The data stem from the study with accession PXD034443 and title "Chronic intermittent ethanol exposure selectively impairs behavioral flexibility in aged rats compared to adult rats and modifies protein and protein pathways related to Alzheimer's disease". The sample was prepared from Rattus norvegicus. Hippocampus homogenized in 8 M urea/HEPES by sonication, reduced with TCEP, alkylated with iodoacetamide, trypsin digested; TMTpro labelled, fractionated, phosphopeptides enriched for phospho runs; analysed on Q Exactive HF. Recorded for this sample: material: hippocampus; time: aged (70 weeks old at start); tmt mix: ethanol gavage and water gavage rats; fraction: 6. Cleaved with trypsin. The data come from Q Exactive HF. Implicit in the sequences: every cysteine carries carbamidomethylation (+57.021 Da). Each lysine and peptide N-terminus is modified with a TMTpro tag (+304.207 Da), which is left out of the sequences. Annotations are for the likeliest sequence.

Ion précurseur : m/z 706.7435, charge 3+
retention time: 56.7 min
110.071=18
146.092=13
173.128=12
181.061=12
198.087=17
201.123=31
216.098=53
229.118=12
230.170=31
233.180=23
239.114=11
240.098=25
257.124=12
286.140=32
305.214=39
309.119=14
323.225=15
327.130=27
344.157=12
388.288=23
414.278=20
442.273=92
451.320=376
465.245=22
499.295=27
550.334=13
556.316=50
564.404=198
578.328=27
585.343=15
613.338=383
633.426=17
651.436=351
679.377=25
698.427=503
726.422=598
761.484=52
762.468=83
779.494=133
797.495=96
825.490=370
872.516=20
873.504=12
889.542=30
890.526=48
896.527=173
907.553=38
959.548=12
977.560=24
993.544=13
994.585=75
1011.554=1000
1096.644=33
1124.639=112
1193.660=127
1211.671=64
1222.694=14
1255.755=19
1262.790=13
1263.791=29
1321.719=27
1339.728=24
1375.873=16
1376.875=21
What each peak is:
y1: 451.320
y2: 564.404
y3: 651.436
y4: 779.494
y5: 907.553
y6: 994.585
y8: 1222.694
b1: 442.273
b2: 499.295
b3: 556.316
b4: 613.338
b5: 726.422
b6: 825.490
b7: 896.527
b8: 1011.554
b9: 1124.639
b10: 1211.671
b11: 1339.728
y3-H2O: 633.426
y4-H2O: 761.484
y4-NH3: 762.468
y5-H2O: 889.542
y5-NH3: 890.526
y6-NH3: 977.560
b8-H2O: 993.544
b10-H2O: 1193.660
b11-H2O: 1321.719
a1: 414.278
a4: 585.343
a5: 698.427
a6: 797.495
a9: 1096.644
int LS-CO: 173.128
int SQ-H2O: 198.087
int LS: 201.123
int SQ: 216.098
int DL: 229.118
int QQ: 257.124
int VAD: 286.140
int SQQ: 344.157
immonium H: 110.071
intact tag: 305.214
First choice: HGGGIVADLSQQSLK
Estimated confidence: high, 99%
PTMs: only the fixed ones
Chemical formula: C80[13C]14H158N22[15N]4O28
Error: -0.2 ppm
Bond coverage: 14 of 14
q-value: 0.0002
Neutral mass: 2117.209 Da